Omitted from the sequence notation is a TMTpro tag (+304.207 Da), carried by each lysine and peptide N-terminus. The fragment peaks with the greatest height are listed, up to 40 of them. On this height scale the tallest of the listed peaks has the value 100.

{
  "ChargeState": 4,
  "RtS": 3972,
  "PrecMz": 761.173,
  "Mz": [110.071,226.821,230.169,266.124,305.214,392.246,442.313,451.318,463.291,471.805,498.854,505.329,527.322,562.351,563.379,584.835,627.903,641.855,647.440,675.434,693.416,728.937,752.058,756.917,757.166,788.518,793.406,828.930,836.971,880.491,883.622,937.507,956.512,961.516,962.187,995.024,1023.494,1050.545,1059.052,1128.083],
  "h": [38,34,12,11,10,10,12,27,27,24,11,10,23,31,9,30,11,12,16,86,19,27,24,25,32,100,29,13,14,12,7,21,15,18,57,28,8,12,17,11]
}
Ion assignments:
110.071 → imm H
266.124 → int HQ
305.214 → whole tag
392.246 → b1
442.313 → y2²⁺
451.318 → y1
463.291 → b6²⁺
498.854 → y3²⁺
505.329 → b2
527.322 → b7²⁺
562.351 → b3
563.379 → y4²⁺
584.835 → b8²⁺
627.903 → y5²⁺
641.855 → b9²⁺
647.440 → a4
675.434 → b4
693.416 → y6²⁺
728.937 → y7²⁺
752.058 → y14³⁺
756.917 → prec-NH3⁴⁺
757.166 → prec-NH3⁴⁺ M+1
788.518 → b5
793.406 → b12²⁺
828.930 → b13²⁺
836.971 → y9²⁺
880.491 → y10²⁺
883.622 → y2
937.507 → y11²⁺
995.024 → y12²⁺
1023.494 → b16²⁺
1050.545 → y13-NH3²⁺
1059.052 → y13²⁺
Interpretation: SIGLIHQDNSTDAMEEIKK
Confidence: confident, 99%
Other possibilities: none
Modifications: only the fixed ones; Theoretical neutral mass: 3040.6685 Da; Bond coverage: 17 of 18; Neutral mass: 3040.663 Da

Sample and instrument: enzyme=trypsin. Acquisition instrument: Orbitrap Fusion Lumos.